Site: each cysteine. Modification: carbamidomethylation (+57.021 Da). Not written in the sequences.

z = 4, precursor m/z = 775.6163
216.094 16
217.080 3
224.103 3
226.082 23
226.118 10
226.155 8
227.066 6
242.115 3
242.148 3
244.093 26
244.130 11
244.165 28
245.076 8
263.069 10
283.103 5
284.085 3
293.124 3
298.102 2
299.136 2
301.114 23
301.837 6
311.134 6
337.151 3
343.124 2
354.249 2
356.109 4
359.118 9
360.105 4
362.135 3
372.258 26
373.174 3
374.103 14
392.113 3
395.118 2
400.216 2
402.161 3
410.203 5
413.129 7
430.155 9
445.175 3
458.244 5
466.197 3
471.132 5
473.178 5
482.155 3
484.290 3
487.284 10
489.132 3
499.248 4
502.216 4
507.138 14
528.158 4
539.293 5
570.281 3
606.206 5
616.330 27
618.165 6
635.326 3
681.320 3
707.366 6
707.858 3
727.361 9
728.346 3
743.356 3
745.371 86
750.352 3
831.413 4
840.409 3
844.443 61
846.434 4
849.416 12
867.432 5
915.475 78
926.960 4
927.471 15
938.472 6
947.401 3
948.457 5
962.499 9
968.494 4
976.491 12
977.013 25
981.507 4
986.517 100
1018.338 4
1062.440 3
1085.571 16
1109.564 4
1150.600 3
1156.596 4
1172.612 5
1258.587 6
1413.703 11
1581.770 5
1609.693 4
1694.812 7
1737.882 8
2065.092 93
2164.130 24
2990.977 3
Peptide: DANEDEDM(ox)VLVDRPAPGSSVAAVEEDKPK, probability 99%
PTMs: oxidation on M8; Elemental formula: C128H207N35O52S; Theoretical neutral mass: 3098.4350 Da; Precursor mass error: +0.4 ppm; Matched intensity: 78%; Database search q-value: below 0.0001; Residues whose order the peaks leave open: D1-N3, D5-M8, R13-A15, P16-S18, P28-K29
Explained peaks: 217.080 int ED-28; 224.103 int PGS-18; 226.082 int NE-18; 226.118 int APG; 226.155 y2-18; 227.066 int ED-18; 242.115 int PGS; 242.148 int VAA; 244.093 int NE; 244.130 int DK; 244.165 y2; 245.076 int ED; 263.069 int DM(ox); 283.103 b3-18; 284.085 b3-17; 301.114 b3; 354.249 y3-18; 359.118 int NED; 360.105 int DED; 362.135 int DM(ox)V; 372.258 y3; 374.103 int EDM(ox)-18; 392.113 int EDM(ox); 402.161 a4; 410.203 int PAPGS; 413.129 b4-17; 430.155 b4; 458.244 y8^2+; 484.290 int LVDR; 487.284 y4; 499.248 int PGSSVA; 502.216 int EEDK; 507.138 int DEDM(ox); 528.158 b5-17; 616.330 y5; 707.366 y14^2+; 727.361 y6-18; 728.346 y6-17; 745.371 y6; 844.443 y7; 915.475 y8; 926.960 y18^2+; 968.494 y9-18; 976.491 y19^2+; 986.517 y9; 1018.338 b9-17; 1085.571 y10; 1172.612 y11; 1413.703 y14; 1737.882 y17; 2065.092 y20; 2164.130 y21

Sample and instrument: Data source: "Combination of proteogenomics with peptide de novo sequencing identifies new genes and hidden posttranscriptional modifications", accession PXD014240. The biological material was derived from Sordaria macrospora. Sample details: strain: R19027 (wild type); genotype: wild type; genome: PRJNA391581; material: mycelium; time: 7 days; medium: BMM liquid medium; method: trypsin digestion, pH 8. Digestion of the proteins employed trypsin.